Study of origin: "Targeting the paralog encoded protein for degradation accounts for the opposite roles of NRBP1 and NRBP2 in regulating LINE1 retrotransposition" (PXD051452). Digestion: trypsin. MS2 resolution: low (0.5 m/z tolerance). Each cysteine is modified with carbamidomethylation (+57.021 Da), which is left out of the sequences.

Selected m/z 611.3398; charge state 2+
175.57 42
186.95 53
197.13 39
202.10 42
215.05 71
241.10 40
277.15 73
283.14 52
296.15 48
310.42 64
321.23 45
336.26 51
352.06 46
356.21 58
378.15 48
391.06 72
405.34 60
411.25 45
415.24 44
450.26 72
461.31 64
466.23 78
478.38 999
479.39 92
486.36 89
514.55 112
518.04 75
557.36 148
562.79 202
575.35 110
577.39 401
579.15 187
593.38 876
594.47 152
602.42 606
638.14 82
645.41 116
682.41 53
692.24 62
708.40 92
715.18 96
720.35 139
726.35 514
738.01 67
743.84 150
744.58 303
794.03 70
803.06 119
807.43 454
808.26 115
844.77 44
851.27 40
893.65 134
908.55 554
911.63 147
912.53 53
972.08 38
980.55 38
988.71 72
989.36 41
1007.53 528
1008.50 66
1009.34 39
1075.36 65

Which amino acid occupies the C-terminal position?
Lysine (K)

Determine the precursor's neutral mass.
1220.665 Da, found by subtracting 1.00728 from the m/z and multiplying the difference by 2.

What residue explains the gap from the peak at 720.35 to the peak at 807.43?
The interval measures 87.08 and matches serine (S), residue mass 87.03.

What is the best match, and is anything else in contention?
#1 ITVTSE[+14.0157]VPFSK | 0.90

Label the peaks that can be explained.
{"b2-H2O": 197.13, "b2": 215.05, "b3-H2O": 296.15, "b4": 415.24, "y4-NH3": 461.31, "y4": 478.38, "y4 isotope": 479.39, "y5": 577.39, "precursor-H2O++": 602.42, "b6": 645.41, "y6": 720.35, "b7-H2O": 726.35, "b7": 744.58, "y7": 807.43, "y7 isotope": 808.26, "y8": 908.55, "b9": 988.71, "y9": 1007.53, "y9 isotope": 1008.50}

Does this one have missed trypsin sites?
Missed sites: 0.

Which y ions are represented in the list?
y4, y5, y6, y7, y8 and y9.